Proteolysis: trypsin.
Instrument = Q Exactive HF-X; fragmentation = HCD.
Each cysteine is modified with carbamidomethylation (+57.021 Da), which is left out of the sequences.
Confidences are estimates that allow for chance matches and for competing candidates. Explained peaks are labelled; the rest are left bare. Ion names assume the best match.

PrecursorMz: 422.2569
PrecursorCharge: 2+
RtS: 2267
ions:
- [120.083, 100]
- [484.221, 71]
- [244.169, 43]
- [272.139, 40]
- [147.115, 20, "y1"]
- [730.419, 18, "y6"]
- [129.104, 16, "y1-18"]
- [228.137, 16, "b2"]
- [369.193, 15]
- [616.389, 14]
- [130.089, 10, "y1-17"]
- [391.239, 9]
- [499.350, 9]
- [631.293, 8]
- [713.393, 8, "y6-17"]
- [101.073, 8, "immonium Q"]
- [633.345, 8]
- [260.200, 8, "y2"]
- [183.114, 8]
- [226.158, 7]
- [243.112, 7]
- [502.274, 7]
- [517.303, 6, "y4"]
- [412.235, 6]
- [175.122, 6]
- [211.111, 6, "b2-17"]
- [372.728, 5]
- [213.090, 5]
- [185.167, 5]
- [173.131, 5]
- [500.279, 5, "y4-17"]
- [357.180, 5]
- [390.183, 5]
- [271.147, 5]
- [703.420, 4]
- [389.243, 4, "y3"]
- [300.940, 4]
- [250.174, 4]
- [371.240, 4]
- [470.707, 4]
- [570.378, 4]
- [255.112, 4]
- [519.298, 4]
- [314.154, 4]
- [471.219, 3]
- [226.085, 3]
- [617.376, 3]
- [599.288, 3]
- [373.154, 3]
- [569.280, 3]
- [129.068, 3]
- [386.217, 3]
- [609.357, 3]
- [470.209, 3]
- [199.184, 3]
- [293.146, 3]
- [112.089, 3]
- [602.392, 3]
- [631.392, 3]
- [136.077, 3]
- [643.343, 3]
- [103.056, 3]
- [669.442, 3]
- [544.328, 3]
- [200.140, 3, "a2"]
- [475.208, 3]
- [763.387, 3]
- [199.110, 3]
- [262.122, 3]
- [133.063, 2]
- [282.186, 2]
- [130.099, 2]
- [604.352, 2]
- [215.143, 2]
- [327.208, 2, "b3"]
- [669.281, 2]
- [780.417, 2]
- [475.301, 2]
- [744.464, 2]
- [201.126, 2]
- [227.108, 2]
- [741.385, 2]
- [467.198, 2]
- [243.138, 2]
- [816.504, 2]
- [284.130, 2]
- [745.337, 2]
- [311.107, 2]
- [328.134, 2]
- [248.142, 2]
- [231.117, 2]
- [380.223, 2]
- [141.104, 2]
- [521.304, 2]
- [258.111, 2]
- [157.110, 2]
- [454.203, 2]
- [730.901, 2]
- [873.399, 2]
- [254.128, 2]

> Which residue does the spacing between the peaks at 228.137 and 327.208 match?
The difference is 99.071, which corresponds to valine (V), residue mass 99.068.

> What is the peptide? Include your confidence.
LNVQELK - 0.99
Probable co-eluting peptide: RDPDFNQFPK (3+, m/z 421.88): y2 244.169, b2 272.139, b3 369.193, y3 391.239, b4 484.221, y4 519.298, b5 631.293, y5 633.345, b6 745.337, y6 780.417, b7 873.399